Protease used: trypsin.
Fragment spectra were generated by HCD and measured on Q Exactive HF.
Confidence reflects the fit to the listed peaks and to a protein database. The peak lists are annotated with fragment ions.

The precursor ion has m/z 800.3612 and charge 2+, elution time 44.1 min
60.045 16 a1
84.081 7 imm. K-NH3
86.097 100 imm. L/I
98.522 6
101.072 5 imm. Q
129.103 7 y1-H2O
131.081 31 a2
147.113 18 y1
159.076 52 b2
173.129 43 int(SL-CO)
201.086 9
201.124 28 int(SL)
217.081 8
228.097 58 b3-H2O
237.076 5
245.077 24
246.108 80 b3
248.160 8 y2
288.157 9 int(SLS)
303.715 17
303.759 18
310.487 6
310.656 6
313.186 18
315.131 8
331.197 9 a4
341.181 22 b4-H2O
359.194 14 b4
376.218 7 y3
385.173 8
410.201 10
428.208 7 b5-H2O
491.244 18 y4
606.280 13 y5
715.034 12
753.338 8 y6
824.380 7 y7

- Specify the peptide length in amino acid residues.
  Length: 16 residues.

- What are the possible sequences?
  SASLSDGASAFDDQTK (high, 99%)

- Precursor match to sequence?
  The theoretical m/z is 800.3603, which gives an error of +1.1 ppm.

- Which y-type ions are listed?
  y1, y2, y3, y4, y5, y6 and y7.

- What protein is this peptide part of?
  S1-C subfamily (FTRO_0040760, A0A3F3H1C5), residues 83 to 98.